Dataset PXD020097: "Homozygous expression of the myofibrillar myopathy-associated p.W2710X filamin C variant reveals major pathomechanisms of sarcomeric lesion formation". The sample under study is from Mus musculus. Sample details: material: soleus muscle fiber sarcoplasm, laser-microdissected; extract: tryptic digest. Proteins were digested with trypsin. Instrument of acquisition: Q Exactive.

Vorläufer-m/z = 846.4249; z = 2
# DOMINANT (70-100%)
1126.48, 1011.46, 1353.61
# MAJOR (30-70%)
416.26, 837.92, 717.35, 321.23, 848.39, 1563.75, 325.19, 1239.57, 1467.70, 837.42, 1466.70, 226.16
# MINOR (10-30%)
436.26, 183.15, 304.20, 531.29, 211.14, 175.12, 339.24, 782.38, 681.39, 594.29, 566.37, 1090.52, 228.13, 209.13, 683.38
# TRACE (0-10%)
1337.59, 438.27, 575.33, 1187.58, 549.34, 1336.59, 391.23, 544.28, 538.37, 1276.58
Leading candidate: KPLNIDYMGEDQLR 0.99
Modified residues: none; Formula: C73H118N20O24S; Precursor error: +0.2 ppm; Bond coverage: 11 of 13; Protein match: Troponin T, slow skeletal muscle (Tnnt1, O88346); Taxon: Mus musculus; Order taken from the database: G9-E10, Q12-L13
Peaks accounted for: 175.12 [y1+], 183.15 [int. PL-CO], 209.13 [b2-NH3+], 211.14 [int. PL], 226.16 [b2+], 228.13 [int. LN], 321.23 [b3-H2O+], 325.19 [int. PLN], 339.24 [b3+], 416.26 [y3+], 436.26 [b4-NH3+], 438.27 [int. PLNI], 531.29 [y4+], 538.37 [a5+], 549.34 [b5-NH3+], 566.37 [b5+], 681.39 [b6+], 717.35 [y6+], 782.38 [y13++], 837.42 [parent-H2O++], 837.92 [parent-NH3++], 848.39 [y7+], 1011.46 [y8+], 1126.48 [y9+], 1239.57 [y10+], 1276.58 [b11+], 1336.59 [y11-NH3+], 1353.61 [y11+], 1466.70 [y12+], 1467.70 [y12+ isotope], 1563.75 [y13+]